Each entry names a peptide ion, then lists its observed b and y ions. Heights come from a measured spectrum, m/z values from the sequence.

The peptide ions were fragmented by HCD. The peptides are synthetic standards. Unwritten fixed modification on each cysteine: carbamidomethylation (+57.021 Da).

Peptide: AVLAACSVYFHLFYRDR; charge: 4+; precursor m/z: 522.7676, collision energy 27
171.113 = 372 "b2"
175.119 = 79 "y1"
284.197 = 133 "b3"
355.234 = 27 "b4"
378.693 = 11 "y5^2"
385.202 = 13 "y8^3"
426.271 = 17 "b5"
435.235 = 16 "y6^2"
439.556 = 42 "y9^3"
472.579 = 16 "y10^3"
501.589 = 25 "y11^3"
503.764 = 39 "y7^2"
554.933 = 335 "y12^3"
577.299 = 146 "y8^2"
578.612 = 394 "y13^3"
602.291 = 352 "y14^3"
639.986 = 294 "y15^3"
658.830 = 521 "y9^2"
708.365 = 259 "y10^2"
751.881 = 999 "y11^2"
756.379 = 13 "y5"
831.896 = 669 "y12^2"
867.414 = 939 "y13^2"
902.933 = 400 "y14^2"

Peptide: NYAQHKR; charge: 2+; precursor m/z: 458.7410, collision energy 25
175.119 = 178 "y1"
278.114 = 312 "b2"
284.669 = 12 "y4^2"
303.214 = 99 "y2"
320.188 = 283 "y5^2"
349.151 = 147 "b3"
401.720 = 395 "y6^2"
440.273 = 213 "y3"
477.209 = 25 "b4"
568.331 = 373 "y4"
614.268 = 44 "b5"
639.369 = 999 "y5"
742.363 = 102 "b6"
802.432 = 50 "y6"

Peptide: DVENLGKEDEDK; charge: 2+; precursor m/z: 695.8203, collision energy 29
147.113 = 243 "y1"
215.103 = 289 "b2"
262.140 = 360 "y2"
344.145 = 104 "b3"
391.182 = 176 "y3"
458.188 = 181 "b4"
506.209 = 121 "y4"
524.251 = 135 "y9^2"
571.272 = 194 "b5"
588.773 = 323 "y10^2"
635.252 = 215 "y5"
638.307 = 225 "y11^2"
820.368 = 999 "y7"
885.431 = 160 "b8"
933.452 = 339 "y8"
1000.458 = 139 "b9"
1047.495 = 235 "y9"
1129.501 = 88 "b10"
1176.538 = 122 "y10"
1244.528 = 71 "b11"

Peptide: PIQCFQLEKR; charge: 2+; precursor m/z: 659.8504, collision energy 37
175.119 = 647 "y1"
211.144 = 314 "b2"
303.214 = 381 "y2"
339.203 = 296 "b3"
545.341 = 164 "y4"
611.324 = 82 "y9^2"
673.399 = 165 "y5"
820.468 = 447 "y6"
980.498 = 826 "y7"
1108.557 = 999 "y8"
1221.641 = 294 "y9"

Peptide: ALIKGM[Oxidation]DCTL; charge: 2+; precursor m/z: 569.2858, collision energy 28
132.102 = 355 "y1"
185.128 = 999 "b2"
233.150 = 727 "y2"
298.213 = 195 "b3"
315.686 = 15 "b6^2"
373.199 = 138 "b7^2"
393.180 = 79 "y3"
426.307 = 43 "b4"
453.215 = 55 "b8^2"
477.225 = 25 "y8^2"
483.329 = 24 "b5"
503.738 = 32 "b9^2"
508.207 = 18 "y4"
533.767 = 28 "y9^2"
630.364 = 97 "b6"
712.264 = 49 "y6"
745.391 = 642 "b7"
840.359 = 265 "y7"
905.422 = 263 "b8"
953.443 = 411 "y8"
1006.470 = 170 "b9"
1066.527 = 13 "y9"

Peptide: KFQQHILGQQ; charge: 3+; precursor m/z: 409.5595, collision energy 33
147.076 = 597 "y1"
276.171 = 37 "b2"
335.177 = 741 "b5^2"
391.719 = 483 "b6^2"
448.261 = 194 "b7^2"
476.772 = 242 "b8^2"
532.288 = 115 "b4"
540.801 = 108 "b9^2"
669.347 = 999 "b5"
782.431 = 178 "b6"
895.515 = 24 "b7"
952.536 = 41 "b8"